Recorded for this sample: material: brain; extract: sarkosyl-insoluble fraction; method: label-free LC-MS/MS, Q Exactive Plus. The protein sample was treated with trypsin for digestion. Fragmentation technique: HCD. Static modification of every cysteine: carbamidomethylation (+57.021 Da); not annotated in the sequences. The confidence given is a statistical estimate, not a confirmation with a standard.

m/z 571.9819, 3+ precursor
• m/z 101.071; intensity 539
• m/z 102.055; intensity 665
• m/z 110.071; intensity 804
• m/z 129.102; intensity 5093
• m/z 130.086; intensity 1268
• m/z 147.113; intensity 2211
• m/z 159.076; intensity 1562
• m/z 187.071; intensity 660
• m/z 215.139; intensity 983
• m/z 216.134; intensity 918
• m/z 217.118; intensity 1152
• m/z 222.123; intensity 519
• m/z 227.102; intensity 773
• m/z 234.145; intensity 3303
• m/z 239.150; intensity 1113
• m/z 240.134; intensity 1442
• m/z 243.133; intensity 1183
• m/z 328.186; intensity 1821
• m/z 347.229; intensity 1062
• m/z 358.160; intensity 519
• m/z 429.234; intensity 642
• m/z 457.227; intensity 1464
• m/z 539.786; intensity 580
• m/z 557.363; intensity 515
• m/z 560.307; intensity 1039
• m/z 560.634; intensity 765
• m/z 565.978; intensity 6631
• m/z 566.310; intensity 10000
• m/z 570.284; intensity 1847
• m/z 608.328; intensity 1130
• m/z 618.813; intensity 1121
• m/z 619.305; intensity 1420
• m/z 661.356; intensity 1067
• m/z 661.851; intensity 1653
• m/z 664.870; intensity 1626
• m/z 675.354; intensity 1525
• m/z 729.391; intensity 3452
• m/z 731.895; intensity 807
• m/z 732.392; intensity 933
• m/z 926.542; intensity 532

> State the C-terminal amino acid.
K, lysine.

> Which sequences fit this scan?
* QKELERVCNPIISK | 0.99

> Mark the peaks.
prec-NH3+++ (566.31), prec-H2O+++ (565.98), y1-H2O+ (129.10), y12++ (729.39), y2+ (234.15), y1+ (147.11), b9-H2O++ (570.28), y11++ (664.87), b11-H2O++ (675.35), b2-NH3+ (240.13), b10-NH3++ (619.31), y1-NH3+ (130.09), int(EL) (243.13), y2-NH3+ (217.12), y10++ (608.33), b10-H2O++ (618.81), b2-H2O+ (239.15), y3+ (347.23), int(EL-CO) (215.14), b12-NH3++ (732.39), y2-H2O+ (216.13), b12-H2O++ (731.90), imm E (102.06), a1+ (101.07), y5+ (557.36)

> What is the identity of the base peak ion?
The signal at m/z 566.310 is annotated prec-NH3+++: the whole peptide after loss of ammonia.

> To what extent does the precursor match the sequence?
From the calculated m/z, 571.9821, an error of -0.3 ppm follows.

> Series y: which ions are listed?
y1, y2, y3, y5, y10, y11 and y12.

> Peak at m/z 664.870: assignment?
The signal at m/z 664.870 corresponds to y11++, namely the last 11 residues (LERVCNPIISK), charge 2+.